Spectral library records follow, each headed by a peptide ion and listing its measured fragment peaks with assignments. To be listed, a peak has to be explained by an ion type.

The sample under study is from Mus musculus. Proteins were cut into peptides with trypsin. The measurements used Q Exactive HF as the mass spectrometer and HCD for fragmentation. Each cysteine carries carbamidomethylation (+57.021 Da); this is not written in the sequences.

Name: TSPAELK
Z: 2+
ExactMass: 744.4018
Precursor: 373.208
masses: [147.113, 161.092, 189.087, 260.197, 279.168, 357.178, 364.207, 389.243, 460.275, 557.330]
heights: [100, 94, 43, 46, 81, 19, 40, 20, 31, 100]
ion: ["y1", "a2", "b2", "y2", "y5++", "b4", "parent-H2O++", "y3", "y4", "y5"]
How sure: 0.98

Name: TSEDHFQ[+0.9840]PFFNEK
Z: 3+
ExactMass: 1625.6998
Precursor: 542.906
masses: [147.113, 161.092, 189.087, 258.144, 276.156, 382.137, 390.198, 391.199, 469.168, 529.205, 537.269, 646.293, 684.341, 717.288, 763.331, 781.386, 893.419, 1057.493]
heights: [68, 100, 49, 52, 58, 23, 26, 41, 30, 24, 49, 24, 23, 23, 39, 77, 29, 27]
ion: ["y1", "a2", "b2", "y2-H2O", "y2", "EDH internal", "y3", "y6++", "SEDH internal", "EDHF internal", "y4", "y10-H2O++", "y5", "b6", "y12++", "y6", "y7-NH3", "y8"]
How sure: 0.98

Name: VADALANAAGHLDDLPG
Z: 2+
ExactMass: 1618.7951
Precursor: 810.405
masses: [143.118, 171.113, 173.092, 258.109, 286.140, 300.154, 329.184, 357.177, 371.190, 470.262, 991.500, 1079.508, 1104.582, 1150.550, 1219.611, 1263.626, 1334.637, 1419.729, 1447.720]
heights: [5, 7, 100, 6, 16, 3, 3, 11, 7, 5, 5, 5, 4, 7, 3, 3, 27, 6, 20]
ion: ["a2", "b2", "y2", "ADA internal", "b3", "DAL internal", "a4", "b4", "ADAL internal", "b5", "b11", "y11", "b12", "y12", "b13", "y13", "b14", "a15", "b15"]
How sure: 0.99